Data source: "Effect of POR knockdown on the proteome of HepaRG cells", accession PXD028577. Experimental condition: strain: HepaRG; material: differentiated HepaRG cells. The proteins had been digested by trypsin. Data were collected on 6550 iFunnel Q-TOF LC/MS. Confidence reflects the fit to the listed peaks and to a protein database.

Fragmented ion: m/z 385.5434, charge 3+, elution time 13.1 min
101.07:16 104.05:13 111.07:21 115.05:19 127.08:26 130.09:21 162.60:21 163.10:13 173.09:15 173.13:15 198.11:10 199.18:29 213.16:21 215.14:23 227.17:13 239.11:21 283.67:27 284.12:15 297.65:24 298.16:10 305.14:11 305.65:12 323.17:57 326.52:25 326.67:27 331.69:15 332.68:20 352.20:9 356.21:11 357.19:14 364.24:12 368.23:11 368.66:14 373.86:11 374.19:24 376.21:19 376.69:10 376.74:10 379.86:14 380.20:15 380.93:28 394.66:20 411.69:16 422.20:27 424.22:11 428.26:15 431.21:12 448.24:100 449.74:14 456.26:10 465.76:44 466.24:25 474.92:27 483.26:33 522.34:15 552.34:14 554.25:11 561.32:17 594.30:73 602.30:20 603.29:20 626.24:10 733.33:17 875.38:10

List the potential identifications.
HTLNQIDSVK
Reliability: high

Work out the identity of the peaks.
- y4, 448.24
- b5, 594.30
- b4, 466.24
- b5^2, 297.65
- b2, 239.11
- y1-NH3, 130.09
- y5, 561.32
- imm. Q, 101.07
- prec-NH3^3 M+1, 380.20
- prec-NH3^3, 379.86
- y4-NH3, 431.21
- b3, 352.20

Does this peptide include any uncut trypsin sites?
There are none.

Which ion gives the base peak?
The peak at m/z 448.24 is the ion y4, which here means the last 4 residues (DSVK), charge 1+.